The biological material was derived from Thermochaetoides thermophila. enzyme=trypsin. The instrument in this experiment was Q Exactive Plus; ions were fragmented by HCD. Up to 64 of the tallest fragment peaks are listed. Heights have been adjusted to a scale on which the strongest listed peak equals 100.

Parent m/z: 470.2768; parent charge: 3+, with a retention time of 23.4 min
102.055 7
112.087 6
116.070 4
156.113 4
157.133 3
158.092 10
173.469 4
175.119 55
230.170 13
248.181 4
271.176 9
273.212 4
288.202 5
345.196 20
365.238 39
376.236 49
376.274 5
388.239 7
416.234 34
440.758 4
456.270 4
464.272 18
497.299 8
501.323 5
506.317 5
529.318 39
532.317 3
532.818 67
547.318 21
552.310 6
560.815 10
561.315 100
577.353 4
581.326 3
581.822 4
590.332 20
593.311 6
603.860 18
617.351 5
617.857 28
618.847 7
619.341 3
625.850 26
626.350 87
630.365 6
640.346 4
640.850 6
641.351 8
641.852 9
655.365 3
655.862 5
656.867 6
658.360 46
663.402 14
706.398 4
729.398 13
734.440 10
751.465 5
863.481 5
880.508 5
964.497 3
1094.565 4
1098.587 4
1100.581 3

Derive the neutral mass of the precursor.
1407.809 Da, i.e. (m/z − 1.00728) × 3.

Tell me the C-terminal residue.
Lysine, i.e. K.

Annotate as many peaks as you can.
- y1 +K[TMT6plex], 376.274
- y5, 880.508
- y5^2, 440.758
- y6^2 +I, 497.299
- y7^2 +A, 532.818
- b1 +[TMT6plex]-D, 345.196
- b2 +A, 416.234
- b3 +I, 529.318
- b4 +T, 630.365
- y5-NH3, 863.481
- a2, 388.239
- a3, 501.323
- prec-H2O^3, 464.272
- intact tag, 230.170

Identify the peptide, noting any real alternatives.
[TMT6plex]-DAITQFQK[TMT6plex]
Estimated confidence: 95%

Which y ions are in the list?
y1, y5, y6 and y7.